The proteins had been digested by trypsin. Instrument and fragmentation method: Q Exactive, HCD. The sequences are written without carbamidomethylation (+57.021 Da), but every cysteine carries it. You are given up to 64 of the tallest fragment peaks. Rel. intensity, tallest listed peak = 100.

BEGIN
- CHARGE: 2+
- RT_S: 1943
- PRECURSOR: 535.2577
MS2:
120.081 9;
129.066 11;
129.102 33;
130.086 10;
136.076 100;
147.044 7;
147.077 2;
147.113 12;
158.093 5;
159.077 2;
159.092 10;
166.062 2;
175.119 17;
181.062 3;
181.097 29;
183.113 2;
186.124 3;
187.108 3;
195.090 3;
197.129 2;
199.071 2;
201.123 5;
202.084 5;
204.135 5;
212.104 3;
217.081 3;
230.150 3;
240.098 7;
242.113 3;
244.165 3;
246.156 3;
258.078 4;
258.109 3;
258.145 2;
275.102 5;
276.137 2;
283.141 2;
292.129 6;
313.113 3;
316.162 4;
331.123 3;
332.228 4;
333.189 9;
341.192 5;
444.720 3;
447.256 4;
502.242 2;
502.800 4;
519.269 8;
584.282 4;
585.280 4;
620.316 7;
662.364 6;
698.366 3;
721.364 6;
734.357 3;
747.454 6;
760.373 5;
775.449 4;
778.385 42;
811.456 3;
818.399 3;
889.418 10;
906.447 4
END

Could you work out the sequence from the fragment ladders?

Charge 2+ and m/z 535.2577 put the neutral mass of the precursor at 1068.501 Da.

For the y series, read from the C-terminus and start from water plus a proton (19.018):
y1 175.119: +156.101 = R
y2 246.156: +71.037 = A
y3 333.189: +87.033 = S
y4 519.269: +186.080 = W
y5 620.316: +101.047 = T
y6 721.364: +101.048 = T
y7 778.385: +57.021 = G
y8 906.447: +128.062 = Q
The last y ion falls 163.06 short of MH+, which corresponds to Y

Result: YQGTTWSAR, 1068.499 Da (calculated).

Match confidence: firm, 99%
Fragment ions: imm Y = 136.076, y(1)-NH3 = 158.093, internal GT = 159.077, imm W = 159.092, y(1) = 175.119, y(2) = 246.156, b(2)-NH3 = 275.102, b(2) = 292.129, y(3)-NH3 = 316.162, y(3) = 333.189, y(8)-H2O(2+) = 444.720, y(4)-NH3 = 502.242, y(4) = 519.269, y(5) = 620.316, y(6) = 721.364, y(7)-H2O = 760.373, y(7) = 778.385, y(8)-NH3 = 889.418, y(8) = 906.447